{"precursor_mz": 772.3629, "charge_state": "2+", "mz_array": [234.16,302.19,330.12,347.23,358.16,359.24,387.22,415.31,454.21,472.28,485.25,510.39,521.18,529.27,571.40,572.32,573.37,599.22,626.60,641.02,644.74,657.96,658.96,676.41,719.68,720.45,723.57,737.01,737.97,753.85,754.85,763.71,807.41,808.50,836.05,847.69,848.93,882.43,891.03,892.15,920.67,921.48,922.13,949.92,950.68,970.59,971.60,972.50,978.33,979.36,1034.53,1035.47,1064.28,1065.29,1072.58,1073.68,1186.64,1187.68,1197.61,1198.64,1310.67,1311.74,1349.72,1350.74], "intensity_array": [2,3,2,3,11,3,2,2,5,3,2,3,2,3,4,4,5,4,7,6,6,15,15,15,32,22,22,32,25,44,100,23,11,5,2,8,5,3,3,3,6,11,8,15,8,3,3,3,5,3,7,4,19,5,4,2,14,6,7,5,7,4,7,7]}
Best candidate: (+57.02)-HYNGYDINYISK (prob. 50%); or H(+57.02)YNGYDINYISK (prob. 40%)
Protein: SWI/SNF chromatin-remodeling complex subunit SWI1 (SWI1, P09547); Position in protein: 673-684; Protein's organism: Saccharomyces cerevisiae
Peaks accounted for (top candidate): 234.16 = y2, 347.23 = y3, 358.16 = b2, 359.24 = b2 M+1, 454.21 = b3-H2O, 472.28 = b3, 510.39 = y4, 529.27 = b4, 763.71 = prec-H2O^2+, 807.41 = b6, 808.50 = b6 M+1, 1034.53 = b8, 1035.47 = b8 M+1, 1072.58 = y9, 1073.68 = y9 M+1, 1186.64 = y10, 1187.68 = y10 M+1, 1197.61 = b9, 1198.64 = b9 M+1, 1310.67 = b10, 1311.74 = b10 M+1, 1349.72 = y11, 1350.74 = y11 M+1

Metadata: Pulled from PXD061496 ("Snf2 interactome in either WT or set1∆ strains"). The sample derives from Saccharomyces cerevisiae. The study asks whether the histone H3K4 methyltransferase complex SET1C/COMPASS interacts with and methylates the SWI/SNF remodeler subunit Snf2 in vivo. GFP-tagged Snf2 was affinity-purified with GFP nanobodies from wild-type and set1 deletion yeast strains (three biological replicates each, plus untagged controls), and co-purifying proteins and modifications were identified by LC-MS/MS. The sample: material: Snf2-GFP affinity purification; extract: GFP nanobody pull-down, in-gel trypsin digest. Digest: trypsin. The mass spectrometer was Orbitrap Fusion. Fragments were measured at unit resolution, so match them within 0.5 m/z.